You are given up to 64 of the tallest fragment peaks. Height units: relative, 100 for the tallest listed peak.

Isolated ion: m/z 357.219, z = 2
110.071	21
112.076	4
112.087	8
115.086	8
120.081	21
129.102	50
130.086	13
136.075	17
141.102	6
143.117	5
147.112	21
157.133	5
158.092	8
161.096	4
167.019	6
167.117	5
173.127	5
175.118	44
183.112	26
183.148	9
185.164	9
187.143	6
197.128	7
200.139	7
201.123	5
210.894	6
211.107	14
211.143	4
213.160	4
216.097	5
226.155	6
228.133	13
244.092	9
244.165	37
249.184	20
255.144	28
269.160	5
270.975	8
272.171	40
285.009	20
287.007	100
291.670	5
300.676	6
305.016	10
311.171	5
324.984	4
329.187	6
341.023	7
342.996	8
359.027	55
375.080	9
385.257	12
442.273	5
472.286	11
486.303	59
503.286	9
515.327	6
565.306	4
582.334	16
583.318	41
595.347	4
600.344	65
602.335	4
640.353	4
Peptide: IAGSLPR
ID confidence: 0.95
Molecular formula: C31H56N10O9; Share of listed intensity explained: 32%; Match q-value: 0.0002; Protein: Nesprin-2 (Syne2, Q6ZWQ0); Order taken from the database: A2-G3
Peak assignments: 175.12 = y1, 272.17 = y2, 385.26 = y3, 472.29 = y4, 600.34 = y6, 300.68 = y6^2, 158.09 = y1-NH3, 255.14 = y2-NH3, 228.13 = y4-NH3^2, 582.33 = y6-H2O, 583.32 = y6-NH3, 291.67 = y6-H2O^2, 167.12 = b2-H2O, 311.17 = b4-H2O, 157.13 = a2, 216.10 = int AGS, 112.09 = Imm-R-NH3

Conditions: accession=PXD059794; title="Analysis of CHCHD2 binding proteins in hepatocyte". The sample under study is from Mus musculus. The study seeks proteins that bind CHCHD2 in liver cells. Human CHCHD2 was overexpressed in primary mouse hepatocytes by adenovirus, and lysates were immunoprecipitated with an anti-CHCHD2 antibody or with rabbit IgG as a control. Bound proteins were identified by proteomics. The sample: material: primary hepatocytes; genotype: overexpression of human CHCHD2 (adenovirus); extract: co-immunoprecipitation eluate. Protease for the digest: trypsin. Analysis was carried out on Q Exactive HF.